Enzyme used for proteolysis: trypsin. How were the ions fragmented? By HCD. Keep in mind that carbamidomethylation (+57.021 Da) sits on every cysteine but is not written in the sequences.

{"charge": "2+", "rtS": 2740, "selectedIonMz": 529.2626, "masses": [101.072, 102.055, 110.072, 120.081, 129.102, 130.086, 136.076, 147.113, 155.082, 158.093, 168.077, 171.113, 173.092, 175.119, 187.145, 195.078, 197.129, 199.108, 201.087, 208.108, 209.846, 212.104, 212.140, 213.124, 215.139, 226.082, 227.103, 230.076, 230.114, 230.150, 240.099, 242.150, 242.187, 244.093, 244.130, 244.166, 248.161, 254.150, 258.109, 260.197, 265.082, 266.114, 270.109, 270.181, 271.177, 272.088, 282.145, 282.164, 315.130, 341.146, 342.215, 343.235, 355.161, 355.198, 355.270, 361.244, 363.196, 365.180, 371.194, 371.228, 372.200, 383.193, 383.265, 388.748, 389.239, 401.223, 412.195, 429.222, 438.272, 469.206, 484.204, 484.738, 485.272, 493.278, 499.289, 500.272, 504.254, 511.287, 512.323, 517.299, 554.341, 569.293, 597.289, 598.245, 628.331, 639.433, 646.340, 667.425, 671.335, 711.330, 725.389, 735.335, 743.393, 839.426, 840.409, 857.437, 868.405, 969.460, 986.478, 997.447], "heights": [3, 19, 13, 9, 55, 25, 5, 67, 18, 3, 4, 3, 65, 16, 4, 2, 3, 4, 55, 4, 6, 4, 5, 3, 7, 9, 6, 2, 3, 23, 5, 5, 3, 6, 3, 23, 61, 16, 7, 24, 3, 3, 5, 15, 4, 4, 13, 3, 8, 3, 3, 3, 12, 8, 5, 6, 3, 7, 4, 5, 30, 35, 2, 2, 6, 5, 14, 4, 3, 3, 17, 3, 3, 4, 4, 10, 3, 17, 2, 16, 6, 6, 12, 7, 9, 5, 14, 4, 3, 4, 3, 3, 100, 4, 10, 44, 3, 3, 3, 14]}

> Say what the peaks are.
[(743.393, "y6"), (147.113, "y1"), (173.092, "a2"), (201.087, "b2"), (129.102, "y1-H2O"), (857.437, "y7"), (372.200, "y6 2+"), (130.086, "y1-NH3"), (260.197, "y2"), (102.055, "imm E"), (484.204, "PEQQ(deam) internal"), (517.299, "y4"), (646.340, "y5"), (597.289, "PEQQ(deam)L internal"), (355.161, "PEQ internal"), (500.272, "y4-NH3"), (840.409, "y7-NH3"), (226.082, "EN-H2O internal"), (628.331, "y5-H2O"), (315.130, "b3"), (258.109, "EQ internal"), (244.093, "EN internal"), (389.239, "y3"), (227.103, "PE internal"), (371.228, "y3-H2O"), (240.099, "EQ-H2O internal"), (499.289, "y4-H2O"), (212.104, "NP internal"), (839.426, "y7-H2O"), (371.194, "QQ(deam)L internal"), (199.108, "PE-CO internal"), (429.222, "y7 2+"), (242.187, "y2-H2O"), (230.114, "EQ-CO internal"), (469.206, "NPEQ internal"), (101.072, "imm Q"), (969.460, "y8-NH3"), (363.196, "y6-H2O 2+"), (341.146, "ENP internal"), (986.478, "y8"), (484.738, "y8-H2O 2+"), (725.389, "y6-H2O")]

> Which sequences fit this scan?
AENPEQQ(deam)LK
Assignment confidence: high, 98%

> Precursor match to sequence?
The calculated value is m/z 529.2617, and the resulting error is +1.8 ppm.

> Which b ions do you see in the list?
b2 and b3.

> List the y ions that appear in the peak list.
y1, y2, y3, y4, y5, y6, y7 and y8.

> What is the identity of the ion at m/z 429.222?
The ion y7 2+ gives the peak at m/z 429.222; it corresponds to the last 7 residues (NPEQQLK), charge 2+.